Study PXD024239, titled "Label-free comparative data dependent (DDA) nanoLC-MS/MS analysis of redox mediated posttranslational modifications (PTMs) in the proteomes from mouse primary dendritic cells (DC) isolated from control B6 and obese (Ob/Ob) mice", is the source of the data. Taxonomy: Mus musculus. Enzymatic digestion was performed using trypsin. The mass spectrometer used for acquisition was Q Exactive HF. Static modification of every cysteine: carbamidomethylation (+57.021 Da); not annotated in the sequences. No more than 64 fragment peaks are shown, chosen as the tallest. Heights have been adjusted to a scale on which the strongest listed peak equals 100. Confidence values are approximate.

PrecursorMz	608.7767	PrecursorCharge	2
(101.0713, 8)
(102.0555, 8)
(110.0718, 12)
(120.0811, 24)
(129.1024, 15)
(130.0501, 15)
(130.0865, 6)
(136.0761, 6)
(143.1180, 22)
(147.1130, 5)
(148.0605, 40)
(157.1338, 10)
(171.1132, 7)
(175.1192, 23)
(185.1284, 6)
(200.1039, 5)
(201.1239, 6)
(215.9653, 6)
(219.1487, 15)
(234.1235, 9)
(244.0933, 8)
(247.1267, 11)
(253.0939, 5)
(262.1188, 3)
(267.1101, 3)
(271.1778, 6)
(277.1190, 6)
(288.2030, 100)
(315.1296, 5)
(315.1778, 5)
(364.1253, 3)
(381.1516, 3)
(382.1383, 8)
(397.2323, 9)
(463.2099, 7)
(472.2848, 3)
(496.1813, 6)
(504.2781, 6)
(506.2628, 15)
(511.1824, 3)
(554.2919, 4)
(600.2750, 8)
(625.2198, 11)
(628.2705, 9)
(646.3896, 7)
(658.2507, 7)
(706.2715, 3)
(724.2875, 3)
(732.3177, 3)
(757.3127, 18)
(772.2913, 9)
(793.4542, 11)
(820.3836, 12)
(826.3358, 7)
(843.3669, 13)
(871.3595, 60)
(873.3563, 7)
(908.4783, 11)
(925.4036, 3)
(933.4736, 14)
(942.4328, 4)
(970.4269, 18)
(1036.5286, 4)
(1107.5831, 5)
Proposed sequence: VFEDHENVVE - 95%
Modifications: none
Calculated mass: 1215.5408 Da
Precursor mass error: -1.6 ppm
Share of listed intensity explained: 39%
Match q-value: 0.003
Source protein: Amyloid beta A4 precursor protein-binding family B member 1-interacting protein (Apbb1ip, Q8R5A3)
Neutral mass: 1215.539 Da
Cleavage: one end was not made by the enzyme
Order not fixed by the main ion series: V1-H5
Fragment annotation: 148.0605 is y1 +E | 247.1267 is y2 +V | 628.2705 is b5 | 757.3127 is b6 +E | 871.3595 is b7 +N | 970.4269 is b8 +V | 130.0501 is y1-H2O | 219.1487 is a2 | 600.2750 is a5 | 843.3669 is a7 | 942.4328 is a8 | 364.1253 is internal-EDH-H2O | 381.1516 is internal-HEN | 382.1383 is internal-EDH | 496.1813 is internal-DHEN | 102.0555 is imm. E | 110.0718 is imm. H | 120.0811 is imm. F